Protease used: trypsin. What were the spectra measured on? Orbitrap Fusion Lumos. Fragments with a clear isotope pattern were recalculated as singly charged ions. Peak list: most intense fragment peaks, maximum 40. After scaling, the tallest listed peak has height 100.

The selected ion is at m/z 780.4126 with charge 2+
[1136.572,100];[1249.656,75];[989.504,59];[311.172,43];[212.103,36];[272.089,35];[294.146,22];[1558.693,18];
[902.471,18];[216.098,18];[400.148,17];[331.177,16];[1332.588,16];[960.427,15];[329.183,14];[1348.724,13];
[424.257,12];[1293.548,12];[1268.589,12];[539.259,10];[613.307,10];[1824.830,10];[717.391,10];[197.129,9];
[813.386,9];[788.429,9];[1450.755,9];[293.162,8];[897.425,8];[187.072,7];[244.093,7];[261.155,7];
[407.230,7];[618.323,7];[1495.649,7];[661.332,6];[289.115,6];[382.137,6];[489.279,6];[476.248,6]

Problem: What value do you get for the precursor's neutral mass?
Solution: 1558.811 Da, from (m/z − 1.00728) × 2.

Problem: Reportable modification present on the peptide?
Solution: No.

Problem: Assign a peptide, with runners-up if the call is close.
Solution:
  NPVLFSNAVENLSR | 0.99

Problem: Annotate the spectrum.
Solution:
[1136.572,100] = y(10)+;[1249.656,75] = y(11)+;[989.504,59] = y(9)+;[311.172,43] = b(3)+;[212.103,36] = b(2)+;[272.089,35] = unassigned;[294.146,22] = b(3)-NH3+;[1558.693,18] = unassigned;
[902.471,18] = y(8)+;[216.098,18] = int. EN-CO;[400.148,17] = unassigned;[331.177,16] = unassigned;[1332.588,16] = unassigned;[960.427,15] = unassigned;[329.183,14] = unassigned;[1348.724,13] = y(12)+;
[424.257,12] = b(4)+;[1293.548,12] = unassigned;[1268.589,12] = unassigned;[539.259,10] = unassigned;[613.307,10] = unassigned;[1824.830,10] = unassigned;[717.391,10] = y(6)+;[197.129,9] = int. PV;
[813.386,9] = unassigned;[788.429,9] = y(7)+;[1450.755,9] = unassigned;[293.162,8] = b(3)-H2O+;[897.425,8] = unassigned;[187.072,7] = unassigned;[244.093,7] = int. EN;[261.155,7] = unassigned;
[407.230,7] = b(4)-NH3+;[618.323,7] = y(5)+;[1495.649,7] = unassigned;[661.332,6] = unassigned;[289.115,6] = unassigned;[382.137,6] = unassigned;[489.279,6] = y(4)+;[476.248,6] = unassigned